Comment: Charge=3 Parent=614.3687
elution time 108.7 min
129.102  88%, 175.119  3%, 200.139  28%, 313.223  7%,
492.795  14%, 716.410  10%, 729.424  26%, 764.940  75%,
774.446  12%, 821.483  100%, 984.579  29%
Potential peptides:
- AKIAGFRPGKVPMTVIR [very likely, 90%]
Mods: none
Calculated mass: 1840.0869 Da
Error: -1.4 ppm
Share of listed intensity explained: 64%
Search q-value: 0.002
Source protein: Trigger factor (tig, Q88KJ1)
Organism: Pseudomonas putida
Measured neutral mass: 1840.084 Da
Residues whose order the peaks leave open: A1-K2, G5-V11, P12-I16
Interpreted peaks: 175.119 y(1), 200.139 b(2), 313.223 b(3), 716.410 y(6), 729.424 y(13)^2, 764.940 y(14)^2, 821.483 y(15)^2

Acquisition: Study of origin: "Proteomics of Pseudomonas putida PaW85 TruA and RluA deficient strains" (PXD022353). The specimen is from Pseudomonas putida KT2440. The sample: strain: PaW85 (KT2440 isogenic); material: whole cells; genotype: truA deletion; medium: M9 glucose + casamino acids; time: mid-log phase. Cleavage enzyme: trypsin. Mass spectrometer used: LTQ Orbitrap XL.